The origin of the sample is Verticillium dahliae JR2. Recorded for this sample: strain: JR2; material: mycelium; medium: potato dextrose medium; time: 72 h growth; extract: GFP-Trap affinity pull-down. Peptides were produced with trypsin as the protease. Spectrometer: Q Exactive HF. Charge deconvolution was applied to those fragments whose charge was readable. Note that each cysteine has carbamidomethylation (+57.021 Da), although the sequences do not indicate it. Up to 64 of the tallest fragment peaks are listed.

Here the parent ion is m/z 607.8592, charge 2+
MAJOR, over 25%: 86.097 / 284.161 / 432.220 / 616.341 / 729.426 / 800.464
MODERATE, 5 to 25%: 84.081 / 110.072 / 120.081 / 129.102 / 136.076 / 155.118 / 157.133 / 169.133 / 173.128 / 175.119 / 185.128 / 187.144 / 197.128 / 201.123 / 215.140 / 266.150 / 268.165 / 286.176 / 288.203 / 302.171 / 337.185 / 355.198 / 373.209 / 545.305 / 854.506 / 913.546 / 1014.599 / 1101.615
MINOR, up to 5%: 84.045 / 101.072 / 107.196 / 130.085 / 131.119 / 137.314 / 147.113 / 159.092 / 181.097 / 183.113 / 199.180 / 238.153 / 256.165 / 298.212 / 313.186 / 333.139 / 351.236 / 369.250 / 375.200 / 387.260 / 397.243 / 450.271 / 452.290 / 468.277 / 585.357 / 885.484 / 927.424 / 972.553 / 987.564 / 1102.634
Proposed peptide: LSTIALALGAER (99%)
Molecular formula: C53H95N15O17 | Mass error: +0.7 ppm | Cleavages seen: 9 of 11 | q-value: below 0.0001 | Source protein: Protein phosphatase PP2A regulatory subunit A (BJF96_g4544, A0A2J8EHM3) | Protein positions: 36-47 | Species: Verticillium dahliae | Neutral mass: 1213.704 Da | Residues whose order the peaks leave open: L1-S2, A10-E11
What each peak is: Imm-E-18 84.045, Imm-L/I 86.097, int. IA-28 157.133, a2 173.128, y1 175.119, b2-18 183.113, int. IA 185.128, int. TI-28 187.144, int. TI-18 197.128, b2 201.123, int. TI 215.140, int. ALA 256.165, int. TIA-18 268.165, b3-18 284.161, int. TIA 286.176, int. IAL 298.212, b3 302.171, int. ALGA 313.186, int. IALA 369.250, int. STIA 373.209, y3 375.200, b4-18 397.243, y4 432.220, b5-18 468.277, y5 545.305, y6 616.341, y7 729.426, y8 800.464, y9 913.546, y10 1014.599